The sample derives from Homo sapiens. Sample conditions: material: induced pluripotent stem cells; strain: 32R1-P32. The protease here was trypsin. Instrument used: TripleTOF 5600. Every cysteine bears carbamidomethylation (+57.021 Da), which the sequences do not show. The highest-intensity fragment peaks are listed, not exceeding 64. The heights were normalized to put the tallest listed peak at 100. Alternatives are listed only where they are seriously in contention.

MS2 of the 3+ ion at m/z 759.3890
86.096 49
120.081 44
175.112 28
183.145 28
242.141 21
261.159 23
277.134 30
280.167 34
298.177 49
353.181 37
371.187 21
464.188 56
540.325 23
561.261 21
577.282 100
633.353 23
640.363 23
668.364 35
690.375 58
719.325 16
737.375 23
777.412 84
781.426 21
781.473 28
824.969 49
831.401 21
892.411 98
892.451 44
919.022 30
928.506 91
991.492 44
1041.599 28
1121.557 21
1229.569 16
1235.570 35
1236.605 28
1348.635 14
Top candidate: ELQPSIIFIDEVDSLLCER (very likely, 90%)
PTMs: only the fixed ones
Chemical formula: C100H162N24O34S
Theoretical neutral mass: 2275.1406 Da
Precursor error: +2.0 ppm
Bond coverage: 8 of 18
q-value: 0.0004
From protein: Spastin (SPAST, Q9UBP0)
Location: 432-450
Species: Homo sapiens
Peak labels:
| m/z | ion |
|---|---|
| 577.282 | y4 |
| 892.411 | y7 |
| 928.506 | b8 |
| 464.188 | y3 |
| 86.096 | imm(L/I) |
| 298.177 | internal-PSI |
| 991.492 | y8 |
| 120.081 | imm(F) |
| 353.181 | b3-H2O |
| 1235.570 | y10 |
| 668.364 | b6 |
| 280.167 | internal-PSI-H2O |
| 1041.599 | b9 |
| 640.363 | a6 |
| 261.159 | internal-IF |
| 371.187 | b3 |
| 1348.635 | y11 |